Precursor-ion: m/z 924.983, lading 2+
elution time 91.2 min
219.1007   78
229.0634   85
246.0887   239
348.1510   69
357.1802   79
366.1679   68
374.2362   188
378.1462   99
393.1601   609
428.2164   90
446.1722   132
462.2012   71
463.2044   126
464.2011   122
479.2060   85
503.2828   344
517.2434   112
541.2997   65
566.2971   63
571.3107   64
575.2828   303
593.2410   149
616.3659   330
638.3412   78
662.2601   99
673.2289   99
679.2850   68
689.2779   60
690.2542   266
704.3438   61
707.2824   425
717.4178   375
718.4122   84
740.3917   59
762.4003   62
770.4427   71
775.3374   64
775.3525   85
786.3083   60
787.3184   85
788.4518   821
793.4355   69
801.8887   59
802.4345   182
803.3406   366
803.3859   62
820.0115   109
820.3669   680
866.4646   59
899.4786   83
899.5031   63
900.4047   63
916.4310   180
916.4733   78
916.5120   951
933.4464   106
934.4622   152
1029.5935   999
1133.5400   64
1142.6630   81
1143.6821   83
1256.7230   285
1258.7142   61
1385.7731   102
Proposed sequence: NMFAENIIQATLEQVK
Reliability: confident
Chemical formula: C81H133N21O26S
Share of listed intensity explained: 75%
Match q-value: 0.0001
Order not shown by the fragments: N1-M2, Q14-K16
Labelled peaks: 229.0634 [b2-NH3], 246.0887 [b2], 357.1802 [internal ENI], 374.2362 [y3], 393.1601 [b3], 428.2164 [internal AENI], 462.2012 [internal FAEN], 464.2011 [b4], 503.2828 [y4], 593.2410 [b5], 616.3659 [y5], 679.2850 [a6], 689.2779 [b6-H2O], 690.2542 [b6-NH3], 707.2824 [b6], 717.4178 [y6], 770.4427 [y7-H2O], 788.4518 [y7], 793.4355 [y14-H2O++], 802.4345 [y14++], 803.3406 [b7-NH3], 820.3669 [b7], 899.4786 [y8-NH3], 916.4310 [b8-NH3], 916.4733 [precursor-NH3++], 916.5120 [y8], 933.4464 [b8], 1029.5935 [y9], 1142.6630 [y10], 1256.7230 [y11], 1385.7731 [y12]

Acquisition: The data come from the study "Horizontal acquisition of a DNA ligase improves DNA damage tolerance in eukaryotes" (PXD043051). Species of origin: Adineta vaga. Proteolytic enzyme: trypsin. Measured on timsTOF Pro.